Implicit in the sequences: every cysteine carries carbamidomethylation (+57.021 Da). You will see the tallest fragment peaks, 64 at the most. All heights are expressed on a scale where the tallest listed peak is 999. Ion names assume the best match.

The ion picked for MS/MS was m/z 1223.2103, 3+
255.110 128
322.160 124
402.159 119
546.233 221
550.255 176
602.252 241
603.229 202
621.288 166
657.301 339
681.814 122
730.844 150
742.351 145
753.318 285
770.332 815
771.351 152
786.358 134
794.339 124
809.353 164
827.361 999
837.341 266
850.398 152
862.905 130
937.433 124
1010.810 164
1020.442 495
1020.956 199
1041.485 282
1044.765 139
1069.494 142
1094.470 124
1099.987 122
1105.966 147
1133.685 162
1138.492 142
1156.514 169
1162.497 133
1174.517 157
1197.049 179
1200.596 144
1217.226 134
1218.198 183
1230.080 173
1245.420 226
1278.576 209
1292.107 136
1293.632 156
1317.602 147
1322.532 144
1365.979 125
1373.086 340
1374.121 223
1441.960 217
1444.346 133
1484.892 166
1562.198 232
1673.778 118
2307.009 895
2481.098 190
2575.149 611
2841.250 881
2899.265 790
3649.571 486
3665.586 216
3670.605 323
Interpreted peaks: 657.301 (y5+) | 837.341 (y15++) | 1020.442 (y19++) | 2307.009 (y22+ +PP[Oxidation]G) | 2841.250 (y28+) | 1562.198 (y32++) | 602.252 (b7+) | 770.332 (b9+ +PA) | 827.361 (b10+ +G) | 1094.470 (b13+ +PP[Oxidation]G) | 1278.576 (y25-H2O++) | 255.110 (b3-H2O+) | 753.318 (b9-NH3+) | 809.353 (b10-H2O+) | 1174.517 (b14-NH3+) | 742.351 (a9+)
Top hit: GSQGSQGPAGPP[Oxidation]GPP[Oxidation]GPP[Oxidation]GPP[Oxidation]GVSGGGYDFGFEGDFYR 25%; GSQGSQGPAGPP[Oxidation]GP[Oxidation]P[Oxidation]GPPGPP[Oxidation]GVSGGGYDFGFEGDFYR 5%; anything else 70%
Measured neutral mass: 3666.609 Da

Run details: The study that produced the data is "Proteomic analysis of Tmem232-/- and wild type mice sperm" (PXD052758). Sampled organism(s): Mus musculus. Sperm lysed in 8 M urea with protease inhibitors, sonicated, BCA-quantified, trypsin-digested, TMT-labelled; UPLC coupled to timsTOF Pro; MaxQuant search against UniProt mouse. Conditions of this sample: material: sperm from caudal epididymis; time: 8 weeks old; multiplexed genotypes: Tmem232 knockout and wild type. Digested with trypsin. The measurements were made on timsTOF Pro. Note that fragments of known charge are reported as if singly charged.